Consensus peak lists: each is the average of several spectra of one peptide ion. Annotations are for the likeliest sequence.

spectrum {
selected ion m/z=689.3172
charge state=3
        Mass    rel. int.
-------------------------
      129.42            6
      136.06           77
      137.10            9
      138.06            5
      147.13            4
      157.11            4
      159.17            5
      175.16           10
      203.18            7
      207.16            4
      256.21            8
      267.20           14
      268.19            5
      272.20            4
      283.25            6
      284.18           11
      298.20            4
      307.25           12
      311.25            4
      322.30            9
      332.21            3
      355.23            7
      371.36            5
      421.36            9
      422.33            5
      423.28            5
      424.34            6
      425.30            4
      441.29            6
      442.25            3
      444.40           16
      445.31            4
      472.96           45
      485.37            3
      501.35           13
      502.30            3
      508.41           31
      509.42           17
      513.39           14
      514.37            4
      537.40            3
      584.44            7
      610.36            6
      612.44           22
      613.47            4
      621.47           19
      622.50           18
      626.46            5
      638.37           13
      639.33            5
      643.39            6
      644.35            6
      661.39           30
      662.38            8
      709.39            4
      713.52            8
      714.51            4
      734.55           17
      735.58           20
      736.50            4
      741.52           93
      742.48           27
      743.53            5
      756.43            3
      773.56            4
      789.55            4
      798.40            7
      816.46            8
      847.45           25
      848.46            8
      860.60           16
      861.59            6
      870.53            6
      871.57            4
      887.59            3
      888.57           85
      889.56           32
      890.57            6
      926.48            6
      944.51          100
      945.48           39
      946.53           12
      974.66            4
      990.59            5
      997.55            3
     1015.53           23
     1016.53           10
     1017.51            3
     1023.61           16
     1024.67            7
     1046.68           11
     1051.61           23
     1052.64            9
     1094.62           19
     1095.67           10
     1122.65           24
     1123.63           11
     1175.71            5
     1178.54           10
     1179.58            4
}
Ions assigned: y1 +K (147.13), y2 +C(+57.02) (307.25), y3 +H (444.40), y4 +G (501.35), y5 +C(+57.02) (661.39), y6 +W (847.45), y7 +P (944.51), y7++ (472.96), y8 +A (1015.53), y8++ (508.41), y9 +Y (1178.54), b2 +DR (272.20), b5 +GAL (513.39), b6 +V (612.44), b7 +E (741.52), b8 +F (888.57), b9 +Y (1051.61), b10 +A (1122.65), y5-H2O (643.39), y7-H2O (926.48), b3-H2O (311.25), b8-H2O (870.53), a7 (713.52), y14-H2O++ or a8 (860.60), immonium Y (136.06), immonium W (159.17), y3 iso1 (445.31), y4 iso1 (502.30), b5 iso1 (514.37), b6 iso1 (613.47), y5 iso1 (662.38), b7 iso1 (742.48), y6 iso1 (848.46), b8 iso1 (889.56), y7 iso1 (945.48), y8 iso1 (1016.53), b9 iso1 (1052.64), b10 iso1 (1123.63), y9 iso1 (1179.58)
Proposed peptide: DRGALVEFYAPWC(+57.02)GHC(+57.02)K (98%)
Theoretical neutral mass: 2064.9298 Da
Share of listed intensity explained: 66%
Bonds covered: 13 of 16
Residues the ladder does not order: D1-R2, G3-L5

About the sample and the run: The sample was taken from Zea mays. Fragmentation was carried out by HCD. Fragment m/z values are accurate only to about 0.5.